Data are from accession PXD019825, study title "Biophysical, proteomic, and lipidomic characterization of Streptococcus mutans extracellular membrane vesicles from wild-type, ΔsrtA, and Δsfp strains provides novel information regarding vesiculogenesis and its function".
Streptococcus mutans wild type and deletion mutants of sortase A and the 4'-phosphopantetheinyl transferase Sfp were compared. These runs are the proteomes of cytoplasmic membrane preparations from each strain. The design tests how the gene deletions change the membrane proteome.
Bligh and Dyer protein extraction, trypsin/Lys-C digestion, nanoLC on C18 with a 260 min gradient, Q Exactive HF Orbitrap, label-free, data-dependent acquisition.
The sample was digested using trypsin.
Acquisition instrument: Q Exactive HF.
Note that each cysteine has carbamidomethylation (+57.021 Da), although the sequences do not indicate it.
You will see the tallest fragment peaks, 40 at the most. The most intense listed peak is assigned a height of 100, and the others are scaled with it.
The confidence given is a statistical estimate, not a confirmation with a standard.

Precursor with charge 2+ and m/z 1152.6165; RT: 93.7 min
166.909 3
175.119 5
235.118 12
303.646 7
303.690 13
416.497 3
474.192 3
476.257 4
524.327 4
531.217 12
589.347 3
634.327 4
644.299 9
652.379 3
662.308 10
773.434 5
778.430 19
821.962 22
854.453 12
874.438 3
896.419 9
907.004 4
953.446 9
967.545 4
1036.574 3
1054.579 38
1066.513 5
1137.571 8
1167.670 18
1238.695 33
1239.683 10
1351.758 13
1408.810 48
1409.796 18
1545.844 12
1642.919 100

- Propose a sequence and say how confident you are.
  TGGEFGLPHGLAISIAMQHVIR
P(correct): 99%

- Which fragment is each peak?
  175.12 [y1], 235.12 [int PH], 474.19 [b5-H2O], 476.26 [int PHGLA], 524.33 [y4], 531.22 [b6-H2O], 589.35 [int PHGLAI], 644.30 [b7-H2O], 652.38 [y5], 662.31 [b7], 773.43 [y14^2+], 821.96 [y15^2+], 854.45 [y7], 896.42 [b9], 907.00 [y17^2+], 953.45 [b10], 967.55 [y8], 1036.57 [y9-H2O], 1054.58 [y9], 1066.51 [b11], 1137.57 [b12], 1167.67 [y10], 1238.70 [y11], 1351.76 [y12], 1408.81 [y13], 1545.84 [y14], 1642.92 [y15]